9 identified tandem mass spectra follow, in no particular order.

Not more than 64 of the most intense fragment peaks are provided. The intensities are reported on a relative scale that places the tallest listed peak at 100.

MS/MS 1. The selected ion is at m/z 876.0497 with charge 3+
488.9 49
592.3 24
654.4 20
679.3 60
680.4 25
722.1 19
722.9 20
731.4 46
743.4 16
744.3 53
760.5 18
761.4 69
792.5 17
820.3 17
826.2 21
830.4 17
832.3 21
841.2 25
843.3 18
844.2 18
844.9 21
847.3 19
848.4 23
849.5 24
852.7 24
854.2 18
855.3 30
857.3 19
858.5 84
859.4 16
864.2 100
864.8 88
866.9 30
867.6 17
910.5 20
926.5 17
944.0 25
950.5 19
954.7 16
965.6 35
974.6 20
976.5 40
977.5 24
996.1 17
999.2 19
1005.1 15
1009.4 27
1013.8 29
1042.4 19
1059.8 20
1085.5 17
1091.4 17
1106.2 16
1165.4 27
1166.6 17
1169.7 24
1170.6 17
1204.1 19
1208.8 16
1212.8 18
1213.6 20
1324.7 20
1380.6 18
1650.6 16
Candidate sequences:
1. QFTQLTEDDSPDGTDPSLSTSNRD | 90%
Mods: none | Mass error: -1.6 ppm
Labelled peaks: 488.9: y9²⁺ | 592.3: y5 | 679.3: y6 | 680.4: y6 isotope | 731.4: y14²⁺ | 792.5: y7 | 830.4: b7-H2O | 832.3: y16²⁺ | 848.4: b7 | 954.7: y18²⁺ | 965.6: b18-H2O²⁺ | 974.6: b18²⁺ | 976.5: y9 | 977.5: y9 isotope | 1005.1: y19²⁺ | 1091.4: y10 | 1165.4: b10 | 1166.6: b10 isotope | 1650.6: b15

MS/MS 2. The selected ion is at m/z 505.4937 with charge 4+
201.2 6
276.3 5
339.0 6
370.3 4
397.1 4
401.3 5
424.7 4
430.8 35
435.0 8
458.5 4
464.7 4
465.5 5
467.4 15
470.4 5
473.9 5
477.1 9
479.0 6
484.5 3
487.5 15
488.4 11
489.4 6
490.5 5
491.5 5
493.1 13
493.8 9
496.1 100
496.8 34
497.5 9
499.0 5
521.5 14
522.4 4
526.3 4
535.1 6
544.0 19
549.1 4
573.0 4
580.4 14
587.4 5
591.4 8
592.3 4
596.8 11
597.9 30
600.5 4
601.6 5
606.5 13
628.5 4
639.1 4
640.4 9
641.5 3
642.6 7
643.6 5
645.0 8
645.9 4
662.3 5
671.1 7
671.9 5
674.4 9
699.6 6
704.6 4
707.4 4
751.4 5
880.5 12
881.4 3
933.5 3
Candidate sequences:
1. DIHHEADDPEWSVNVKK | 99%
Mods: none | Mass error: -1.8 ppm
Labelled peaks: 201.2: a2 | 430.8: y7²⁺ | 467.4: b8²⁺ | 544.0: y9²⁺ | 580.4: b10²⁺ | 587.4: y5 | 597.9: y15³⁺ | 674.4: y6 | 933.5: b8

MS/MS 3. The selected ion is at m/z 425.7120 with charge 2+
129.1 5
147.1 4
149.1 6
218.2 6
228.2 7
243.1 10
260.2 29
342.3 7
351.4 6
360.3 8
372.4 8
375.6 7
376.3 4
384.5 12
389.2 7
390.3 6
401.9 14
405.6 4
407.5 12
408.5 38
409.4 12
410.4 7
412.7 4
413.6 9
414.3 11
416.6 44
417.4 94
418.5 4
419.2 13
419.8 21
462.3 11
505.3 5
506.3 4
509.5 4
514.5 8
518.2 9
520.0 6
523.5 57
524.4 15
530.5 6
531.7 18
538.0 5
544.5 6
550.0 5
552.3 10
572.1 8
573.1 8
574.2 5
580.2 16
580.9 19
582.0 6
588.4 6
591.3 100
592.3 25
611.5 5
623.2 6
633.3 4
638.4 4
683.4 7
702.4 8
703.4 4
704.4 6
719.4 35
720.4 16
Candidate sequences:
1. MQEMIAK | 85%
2. MQEMLAK | 10%
Mods: none | Mass error: +0.7 ppm
Labelled peaks (first sequence): 129.1: y1-H2O | 147.1: y1 | 218.2: y2 | 243.1: b2-NH3 | 260.2: b2 | 389.2: b3 | 416.6: p-H2O²⁺ | 462.3: y4 | 591.3: y5 | 592.3: y5 isotope | 633.3: b5 | 702.4: y6-NH3 | 703.4: y6-NH3 isotope | 704.4: b6 | 719.4: y6 | 720.4: y6 isotope

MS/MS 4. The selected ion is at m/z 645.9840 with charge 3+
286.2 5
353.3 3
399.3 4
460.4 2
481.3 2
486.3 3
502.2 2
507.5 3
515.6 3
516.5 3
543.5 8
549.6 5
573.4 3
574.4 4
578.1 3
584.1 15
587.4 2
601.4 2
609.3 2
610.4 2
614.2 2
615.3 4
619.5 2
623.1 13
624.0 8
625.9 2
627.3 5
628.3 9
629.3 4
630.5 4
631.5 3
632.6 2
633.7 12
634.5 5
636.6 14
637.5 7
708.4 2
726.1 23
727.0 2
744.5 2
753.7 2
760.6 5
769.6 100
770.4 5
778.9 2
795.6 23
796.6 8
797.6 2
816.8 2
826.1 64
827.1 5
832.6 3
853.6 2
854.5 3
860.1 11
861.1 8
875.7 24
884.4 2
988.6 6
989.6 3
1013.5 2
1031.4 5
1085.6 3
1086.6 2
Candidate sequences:
1. ADVISFGTLAEMNHFQR | 99%
Mods: none | Mass error: -0.4 ppm
Labelled peaks: 399.3: b4 | 486.3: b5 | 573.4: y9²⁺ | 584.1: y15³⁺ | 587.4: y4 | 726.1: y12²⁺ | 769.6: y13²⁺ | 826.1: y14²⁺ | 875.7: y15²⁺

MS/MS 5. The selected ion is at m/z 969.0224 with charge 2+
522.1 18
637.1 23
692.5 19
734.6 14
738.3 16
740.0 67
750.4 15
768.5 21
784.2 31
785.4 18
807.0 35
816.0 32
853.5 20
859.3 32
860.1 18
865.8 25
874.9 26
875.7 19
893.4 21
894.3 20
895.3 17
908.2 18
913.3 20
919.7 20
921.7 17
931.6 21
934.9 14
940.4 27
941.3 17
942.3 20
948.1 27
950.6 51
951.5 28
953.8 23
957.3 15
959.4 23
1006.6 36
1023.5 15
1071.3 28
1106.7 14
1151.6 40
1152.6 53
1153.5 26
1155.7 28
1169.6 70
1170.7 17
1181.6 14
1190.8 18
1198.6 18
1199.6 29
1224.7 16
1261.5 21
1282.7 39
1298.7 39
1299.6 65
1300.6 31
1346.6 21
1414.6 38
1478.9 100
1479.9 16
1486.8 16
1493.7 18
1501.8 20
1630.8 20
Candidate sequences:
1. DETLPVLYSNLGALYLR | 90%
Mods: none | Mass error: -0.2 ppm
Labelled peaks: 692.5: y6 | 740.0: y13²⁺ | 750.4: b7-H2O | 768.5: b7 | 919.7: y8 | 931.6: b8 | 1006.6: y9 | 1169.6: y10 | 1170.7: y10 isotope | 1282.7: y11 | 1478.9: y13 | 1479.9: y13 isotope | 1486.8: b14

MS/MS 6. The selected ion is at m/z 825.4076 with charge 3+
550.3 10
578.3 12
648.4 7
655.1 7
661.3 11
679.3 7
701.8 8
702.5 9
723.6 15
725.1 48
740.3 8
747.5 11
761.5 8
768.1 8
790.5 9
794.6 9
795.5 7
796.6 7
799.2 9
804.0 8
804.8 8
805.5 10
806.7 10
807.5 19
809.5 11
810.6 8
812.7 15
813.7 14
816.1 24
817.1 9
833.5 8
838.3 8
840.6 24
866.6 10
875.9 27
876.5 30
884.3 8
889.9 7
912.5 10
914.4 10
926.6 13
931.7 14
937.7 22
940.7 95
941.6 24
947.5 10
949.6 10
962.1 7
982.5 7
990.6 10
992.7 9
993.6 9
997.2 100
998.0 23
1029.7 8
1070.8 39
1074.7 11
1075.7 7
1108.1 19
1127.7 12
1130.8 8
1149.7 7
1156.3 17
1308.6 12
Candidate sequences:
1. YGNFLEAAYHPDGLSVVTYMVK | 99%
Mods: none | Mass error: +0.9 ppm
Labelled peaks: 655.1: y12²⁺ | 723.6: y13²⁺ | 740.3: y6 | 804.8: y14²⁺ | 809.5: b15-H2O²⁺ | 840.6: y15²⁺ | 866.6: b8 | 875.9: y16²⁺ | 926.6: y8 | 940.7: y17²⁺ | 997.2: y18²⁺ | 1070.8: y19²⁺ | 1127.7: y20²⁺ | 1308.6: y12

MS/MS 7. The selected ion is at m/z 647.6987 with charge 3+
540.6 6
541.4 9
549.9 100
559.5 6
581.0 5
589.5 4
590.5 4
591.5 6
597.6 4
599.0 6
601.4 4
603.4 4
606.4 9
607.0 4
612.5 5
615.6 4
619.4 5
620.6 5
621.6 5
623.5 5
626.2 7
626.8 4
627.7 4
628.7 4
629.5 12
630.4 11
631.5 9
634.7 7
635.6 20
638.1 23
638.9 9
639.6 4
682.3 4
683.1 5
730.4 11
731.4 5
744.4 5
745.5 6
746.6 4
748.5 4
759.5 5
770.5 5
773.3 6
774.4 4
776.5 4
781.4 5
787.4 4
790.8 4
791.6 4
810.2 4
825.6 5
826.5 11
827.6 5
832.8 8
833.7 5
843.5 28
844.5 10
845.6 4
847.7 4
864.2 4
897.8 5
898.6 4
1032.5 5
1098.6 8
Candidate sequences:
1. FVGQNLAIPNQSIIDAIK | 90%
Mods: none | Mass error: +0.6 ppm
Labelled peaks: 549.9: y10²⁺ | 559.5: y5 | 606.4: y11²⁺ | 635.6: b12²⁺ | 730.4: b7 | 731.4: b7 isotope | 759.5: y7 | 826.5: b8-NH3 | 827.6: b8-NH3 isotope | 843.5: b8 | 844.5: b8 isotope | 1098.6: y10

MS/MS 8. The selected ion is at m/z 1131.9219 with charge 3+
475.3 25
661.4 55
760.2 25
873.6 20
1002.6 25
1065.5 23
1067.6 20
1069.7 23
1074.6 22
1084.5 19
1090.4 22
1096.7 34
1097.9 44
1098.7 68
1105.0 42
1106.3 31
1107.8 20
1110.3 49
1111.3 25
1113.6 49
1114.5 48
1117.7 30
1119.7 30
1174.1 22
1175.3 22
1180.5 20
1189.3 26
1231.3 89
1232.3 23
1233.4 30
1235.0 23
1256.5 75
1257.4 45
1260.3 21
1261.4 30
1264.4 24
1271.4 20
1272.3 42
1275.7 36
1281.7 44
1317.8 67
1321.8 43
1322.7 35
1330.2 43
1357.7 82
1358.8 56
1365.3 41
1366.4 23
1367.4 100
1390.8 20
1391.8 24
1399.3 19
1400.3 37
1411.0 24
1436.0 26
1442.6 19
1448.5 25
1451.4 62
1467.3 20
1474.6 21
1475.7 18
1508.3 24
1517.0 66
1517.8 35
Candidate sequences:
1. VVVLLAGTNNYSNTAEEVTDGIMEIVSVIQSK | 90%
Mods: none | Mass error: +1.6 ppm | Protein: Platelet-activating factor acetylhydrolase IB subunit beta (CGI_10028126, K1QNQ0) | Residues: 92-123 | Species: Magallana gigas
Labelled peaks: 475.3: y4 | 661.4: y6 | 760.2: y7 or y14²⁺ | 873.6: y8 | 1002.6: y9 | 1065.5: b21-H2O²⁺ | 1074.6: b21²⁺ | 1261.4: b24²⁺ | 1264.4: y23²⁺ | 1317.8: b25²⁺ | 1367.4: b26²⁺ | 1400.3: y26²⁺ | 1411.0: b27²⁺ | 1436.0: y27²⁺ | 1451.4: b28-H2O²⁺ | 1517.0: b29²⁺

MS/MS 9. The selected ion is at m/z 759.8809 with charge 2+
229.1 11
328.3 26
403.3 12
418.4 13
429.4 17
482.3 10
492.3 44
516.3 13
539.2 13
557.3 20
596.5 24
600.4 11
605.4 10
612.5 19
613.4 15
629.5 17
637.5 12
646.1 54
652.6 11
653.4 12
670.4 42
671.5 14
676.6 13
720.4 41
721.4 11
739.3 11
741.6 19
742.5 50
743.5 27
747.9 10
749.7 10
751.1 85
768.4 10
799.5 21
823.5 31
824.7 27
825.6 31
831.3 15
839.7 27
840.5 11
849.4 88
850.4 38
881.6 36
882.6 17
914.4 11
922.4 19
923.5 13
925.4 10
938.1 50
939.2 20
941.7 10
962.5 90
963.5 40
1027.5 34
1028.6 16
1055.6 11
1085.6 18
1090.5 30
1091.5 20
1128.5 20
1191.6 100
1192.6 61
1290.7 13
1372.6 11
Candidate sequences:
1. DLVTQIEDLTEDK | 99%
Mods: none | Mass error: +0.8 ppm
Labelled peaks: 229.1: b2 | 328.3: b3 | 429.4: b4 | 492.3: y4 | 539.2: b5-H2O | 557.3: b5 | 596.5: y10²⁺ | 605.4: y5 | 646.1: y11²⁺ | 653.4: b6-NH3 | 670.4: b6 | 671.5: b6 isotope | 720.4: y6 | 721.4: y6 isotope | 751.1: p-H2O²⁺ | 799.5: b7 | 849.4: y7 | 850.4: y7 isotope | 914.4: b8 | 962.5: y8 | 963.5: y8 isotope | 1027.5: b9 | 1028.6: b9 isotope | 1090.5: y9 | 1091.5: y9 isotope | 1128.5: b10 | 1191.6: y10 | 1192.6: y10 isotope | 1290.7: y11 | 1372.6: b12

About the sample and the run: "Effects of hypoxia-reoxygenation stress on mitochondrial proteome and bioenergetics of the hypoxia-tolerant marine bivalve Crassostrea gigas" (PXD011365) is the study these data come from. Species of origin: Magallana gigas. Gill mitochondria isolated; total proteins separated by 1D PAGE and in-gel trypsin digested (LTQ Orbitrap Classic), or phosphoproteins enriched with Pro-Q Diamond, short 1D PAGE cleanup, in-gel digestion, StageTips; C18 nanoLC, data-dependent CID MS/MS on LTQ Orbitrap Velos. Protein cleavage by trypsin. Expect fragment mass errors of up to 0.5 m/z.